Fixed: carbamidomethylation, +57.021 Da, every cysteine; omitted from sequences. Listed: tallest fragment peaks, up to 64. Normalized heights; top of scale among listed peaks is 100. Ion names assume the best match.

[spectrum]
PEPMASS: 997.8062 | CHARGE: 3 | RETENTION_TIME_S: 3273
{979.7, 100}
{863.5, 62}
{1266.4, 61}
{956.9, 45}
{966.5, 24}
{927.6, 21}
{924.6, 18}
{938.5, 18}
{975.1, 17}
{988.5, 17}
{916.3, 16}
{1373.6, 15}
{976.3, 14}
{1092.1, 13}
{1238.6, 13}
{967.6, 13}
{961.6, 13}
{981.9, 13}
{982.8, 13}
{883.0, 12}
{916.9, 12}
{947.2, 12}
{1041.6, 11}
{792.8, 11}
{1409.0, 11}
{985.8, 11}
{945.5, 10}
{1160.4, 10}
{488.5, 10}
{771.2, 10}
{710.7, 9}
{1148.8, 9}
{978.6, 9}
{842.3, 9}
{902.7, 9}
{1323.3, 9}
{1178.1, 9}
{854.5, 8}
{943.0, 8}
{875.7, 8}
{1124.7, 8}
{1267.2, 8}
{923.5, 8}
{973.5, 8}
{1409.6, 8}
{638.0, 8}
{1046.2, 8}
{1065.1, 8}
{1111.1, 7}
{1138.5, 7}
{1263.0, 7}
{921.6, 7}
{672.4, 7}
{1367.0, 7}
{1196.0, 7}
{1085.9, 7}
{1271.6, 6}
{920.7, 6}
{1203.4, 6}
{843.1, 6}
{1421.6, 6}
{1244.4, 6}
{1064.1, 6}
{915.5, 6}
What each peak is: 672.4 = y6 | 771.2 = y7 | 842.3 = y8 | 843.1 = y8 13C | 854.5 = y18-H2O++ | 863.5 = y18++ | 924.6 = y9-NH3 | 927.6 = y19++ | 938.5 = b8 | 988.5 = b19-H2O++ | 1085.9 = y11 | 1092.1 = y22++ | 1111.1 = b22++ | 1138.5 = b10 | 1160.4 = b23++ | 1196.0 = b24++ | 1238.6 = a11 | 1266.4 = b11 | 1271.6 = y13 | 1373.6 = b27++
Ranked matches:
- VSDVMNYEAEQPGANDDASGVAVALELAR	highly likely
Calculated mass: 2990.3927 Da
Precursor mass error: +1.3 ppm
Bonds covered: 11 of 28
Observed mass: 2990.397 Da
Residues whose order the peaks leave open: V1-Y7, A9-E10, P12-D16, D17-A18, S19-V21, L25-L27, A28-R29

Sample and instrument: The sample derives from Verticillium longisporum. The study compares the secreted proteins (exoproteome) of the vascular plant pathogen Verticillium longisporum grown in different media, including non-plant media, pectin-rich simulated xylem medium and xylem sap extracted from Brassica napus. Pre-grown mycelium was shifted into each medium for four days, and supernatant proteins were analysed by gel-based label-free LC-MS/MS. Cleavage enzyme: trypsin. Acquired on LTQ Orbitrap Velos with CID. Fragment masses are of low resolution, good to about 0.5 m/z.